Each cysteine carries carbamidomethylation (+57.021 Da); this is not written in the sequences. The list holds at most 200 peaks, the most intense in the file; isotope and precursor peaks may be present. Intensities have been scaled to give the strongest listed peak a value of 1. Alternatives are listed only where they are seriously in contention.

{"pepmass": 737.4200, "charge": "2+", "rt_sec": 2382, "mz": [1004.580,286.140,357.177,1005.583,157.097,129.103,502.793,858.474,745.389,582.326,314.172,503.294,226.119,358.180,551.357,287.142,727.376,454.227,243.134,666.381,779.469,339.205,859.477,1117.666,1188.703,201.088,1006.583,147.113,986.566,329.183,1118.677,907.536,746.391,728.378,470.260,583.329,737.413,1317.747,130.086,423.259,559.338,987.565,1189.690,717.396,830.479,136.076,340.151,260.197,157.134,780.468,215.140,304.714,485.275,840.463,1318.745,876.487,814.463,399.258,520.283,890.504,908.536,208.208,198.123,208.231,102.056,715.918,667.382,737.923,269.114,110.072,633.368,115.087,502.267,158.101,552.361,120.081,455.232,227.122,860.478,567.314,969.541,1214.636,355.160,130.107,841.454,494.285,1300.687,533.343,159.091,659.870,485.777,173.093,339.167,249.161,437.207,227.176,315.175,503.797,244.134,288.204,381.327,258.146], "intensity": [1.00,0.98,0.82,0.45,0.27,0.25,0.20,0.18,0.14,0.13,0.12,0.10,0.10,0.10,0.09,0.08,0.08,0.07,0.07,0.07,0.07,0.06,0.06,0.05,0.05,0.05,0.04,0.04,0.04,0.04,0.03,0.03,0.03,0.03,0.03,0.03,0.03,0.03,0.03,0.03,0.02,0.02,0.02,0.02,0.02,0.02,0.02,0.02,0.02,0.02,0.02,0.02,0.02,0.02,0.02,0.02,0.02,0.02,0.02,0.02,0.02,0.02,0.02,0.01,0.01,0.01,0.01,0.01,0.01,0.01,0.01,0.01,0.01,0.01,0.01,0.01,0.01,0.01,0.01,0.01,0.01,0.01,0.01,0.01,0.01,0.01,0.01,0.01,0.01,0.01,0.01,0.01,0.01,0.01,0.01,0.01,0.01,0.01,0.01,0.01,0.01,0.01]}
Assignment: (+43.01)-IEAIPQIDKYLK (confidence 90%)
Molecular formula: C68H112N16O20
Theoretical neutral mass: 1472.8239 Da
Error: +1.1 ppm
Share of listed intensity explained: 87%
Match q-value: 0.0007
Protein's organism: Schistosoma japonicum
Labelled peaks:
ion	m/z
immonium E	102.056
a1	129.103
y1-NH3	130.086
a1 13C	130.107
immonium Y	136.076
y1	147.113
b1	157.097
b1 13C	158.101
internal EA-CO	173.093
internal PQ-CO	198.123
internal EA	201.088
internal PQ	226.119
internal PQ 13C	227.122
a2	258.146
y2	260.197
b2	286.140
b2 13C	287.142
internal EAI	314.172
internal EAI 13C	315.175
a3	329.183
b3-H2O	339.167
internal IPQ	339.205
b3	357.177
b3 13C	358.180
y3	423.259
internal PQID	454.227
internal PQID 13C	455.232
b4	470.260
internal QIDK	485.275
y8-NH3++	494.285
y8++	502.793
y8++ 13C	503.294
y8++ 13C2	503.797
y4-H2O	533.343
y4	551.357
y4 13C	552.361
y9++	559.338
b5	567.314
internal PQIDK	582.326
internal PQIDK 13C	583.329
y5	666.381
y5 13C	667.382
internal PQIDKY	745.389
internal PQIDKY 13C	746.391
y6	779.469
y6 13C	780.468
y7-NH3	890.504
y7	907.536
y7 13C	908.536
y8-H2O	986.566
y8-H2O 13C	987.565
y8	1004.580
y8 13C	1005.583
y8 13C2	1006.583
y9	1117.666
y9 13C	1118.677
y10	1188.703
b10	1214.636
y11	1317.747
y11 13C	1318.745

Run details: The specimen is from Homo sapiens. enzyme=trypsin. Spectra were recorded on Q Exactive using HCD fragmentation.